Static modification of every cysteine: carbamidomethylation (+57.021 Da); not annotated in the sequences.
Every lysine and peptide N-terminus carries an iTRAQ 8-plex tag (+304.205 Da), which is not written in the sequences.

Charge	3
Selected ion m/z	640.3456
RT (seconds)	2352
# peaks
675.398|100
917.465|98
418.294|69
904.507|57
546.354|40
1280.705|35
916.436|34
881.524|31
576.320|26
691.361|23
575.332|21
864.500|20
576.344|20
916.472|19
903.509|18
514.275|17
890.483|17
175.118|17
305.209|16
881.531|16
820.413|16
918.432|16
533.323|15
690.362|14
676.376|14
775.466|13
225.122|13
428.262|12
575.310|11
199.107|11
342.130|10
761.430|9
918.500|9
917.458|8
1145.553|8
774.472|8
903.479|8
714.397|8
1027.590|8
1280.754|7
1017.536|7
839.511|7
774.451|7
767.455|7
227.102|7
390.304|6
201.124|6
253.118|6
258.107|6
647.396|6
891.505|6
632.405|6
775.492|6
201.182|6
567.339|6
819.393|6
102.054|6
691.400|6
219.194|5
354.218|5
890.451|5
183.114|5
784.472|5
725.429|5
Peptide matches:
1. LQEVEVPEDFGPVR picked at isotope +1 (prob. 0.90)
2. LDVEEMALTVPNQR (prob. 0.05)
The evidence is split between these peptides.
Modifications: only the fixed ones | Share of listed intensity explained: 43% | Cleavages seen: 11 of 13 | Observed mass: 1918.015 Da (M+1 peak)
Matched peaks (first sequence): 102.054: Imm-E | 175.118: y1 | 342.130: internal PED | 354.218: y3-NH3 | 390.304: a1 | 418.294: b1 | 428.262: y4 | 546.354: b2 | 575.332: y5 | 647.396: a3 | 675.398: b3 | 690.362: y6 | 691.361: y6 isotope | 774.472: b4 | 819.393: y7 | 903.509: b5 | 904.507: b5 isotope | 916.436: y8

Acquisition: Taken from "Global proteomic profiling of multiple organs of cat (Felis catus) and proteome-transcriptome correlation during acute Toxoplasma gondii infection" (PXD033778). The analysed material came from Felis catus. Sample conditions: time: 7 days post-infection. The protease here was trypsin. The measurements were made on TripleTOF 5600.